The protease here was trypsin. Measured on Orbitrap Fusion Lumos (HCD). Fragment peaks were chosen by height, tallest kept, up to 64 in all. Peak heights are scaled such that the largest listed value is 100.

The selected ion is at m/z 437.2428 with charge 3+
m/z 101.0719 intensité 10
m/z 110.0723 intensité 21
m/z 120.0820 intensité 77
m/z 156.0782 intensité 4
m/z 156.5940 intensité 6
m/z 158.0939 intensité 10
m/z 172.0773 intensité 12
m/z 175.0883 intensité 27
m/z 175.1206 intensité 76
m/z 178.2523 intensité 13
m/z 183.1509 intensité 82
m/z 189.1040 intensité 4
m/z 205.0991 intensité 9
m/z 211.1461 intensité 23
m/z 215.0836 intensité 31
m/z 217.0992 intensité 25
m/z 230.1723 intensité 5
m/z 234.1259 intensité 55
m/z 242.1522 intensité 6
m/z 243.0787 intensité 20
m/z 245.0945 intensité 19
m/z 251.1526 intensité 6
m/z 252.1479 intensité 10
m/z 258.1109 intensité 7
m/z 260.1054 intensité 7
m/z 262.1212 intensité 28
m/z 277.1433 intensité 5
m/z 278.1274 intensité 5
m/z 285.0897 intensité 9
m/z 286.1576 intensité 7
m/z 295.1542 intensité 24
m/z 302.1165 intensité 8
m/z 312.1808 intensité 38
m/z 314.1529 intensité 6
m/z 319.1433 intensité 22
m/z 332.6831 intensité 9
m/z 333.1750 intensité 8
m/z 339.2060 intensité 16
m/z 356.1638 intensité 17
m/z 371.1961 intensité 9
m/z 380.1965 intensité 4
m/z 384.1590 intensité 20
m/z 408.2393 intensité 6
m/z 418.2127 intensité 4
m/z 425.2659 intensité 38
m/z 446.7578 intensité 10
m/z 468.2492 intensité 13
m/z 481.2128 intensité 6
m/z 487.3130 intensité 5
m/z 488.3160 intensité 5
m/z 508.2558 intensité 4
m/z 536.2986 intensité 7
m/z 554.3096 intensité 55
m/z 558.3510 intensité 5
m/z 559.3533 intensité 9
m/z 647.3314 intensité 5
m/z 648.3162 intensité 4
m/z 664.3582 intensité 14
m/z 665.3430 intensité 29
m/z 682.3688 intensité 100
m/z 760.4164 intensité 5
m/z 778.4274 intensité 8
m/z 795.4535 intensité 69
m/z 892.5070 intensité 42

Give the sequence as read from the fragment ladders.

At charge 3+, a precursor m/z of 437.2428 gives a neutral mass of 1308.707 Da.

Reading the y ions from the C-terminus, with water plus a proton (19.018) as the start:
y1 175.1206: +156.1028 = R
y2 312.1808: +137.0602 = H
y3 425.2659: +113.0851 = L/I
y4 554.3096: +129.0437 = E
y5 682.3688: +128.0592 = Q
y6 795.4535: +113.0847 = L/I
y7 892.5070: +97.0535 = P
Final y -> MH+: 417.21 = an unassigned stretch

b fragments, read from the N-terminus, starting with one proton (1.007):
b2 262.1212: +261.1139 = tentatively F + N, order unknown
b3 319.1433: +57.0221 = G
b4 418.2127: +99.0694 = V

Reading, N- to C-terminus: {261.1139}GVPLQELHR (unresolved stretches are given as masses). I and L are not distinguished.

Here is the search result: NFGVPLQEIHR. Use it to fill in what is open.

NF weighs 261.111, for the gap of 261.1139.
Calculated mass 1308.694 Da; observed 1308.707 Da.

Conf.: 0.99
Matched peaks: 101.0719: Q immonium | 110.0723: H immonium | 120.0820: F immonium | 156.5940: y2++ | 158.0939: y1-NH3 | 175.1206: y1 | 183.1509: int(PL-CO) | 205.0991: int(FG) | 211.1461: int(PL) | 234.1259: a2 | 242.1522: int(LQ) | 245.0945: b2-NH3 | 251.1526: int(IH) | 258.1109: int(QE) | 262.1212: b2 | 295.1542: y2-NH3 | 302.1165: b3-NH3 | 312.1808: y2 | 319.1433: b3 | 332.6831: y5-H2O++ | 333.1750: y5-NH3++ | 339.2060: int(PLQ) | 371.1961: int(LQE) | 380.1965: int(EIH) | 408.2393: y3-NH3 | 418.2127: b4 | 425.2659: y3 | 446.7578: y7++ | 468.2492: int(PLQE) | 508.2558: int(QEIH) | 536.2986: y4-H2O | 554.3096: y4 | 664.3582: y5-H2O | 665.3430: y5-NH3 | 682.3688: y5 | 778.4274: y6-NH3 | 795.4535: y6 | 892.5070: y7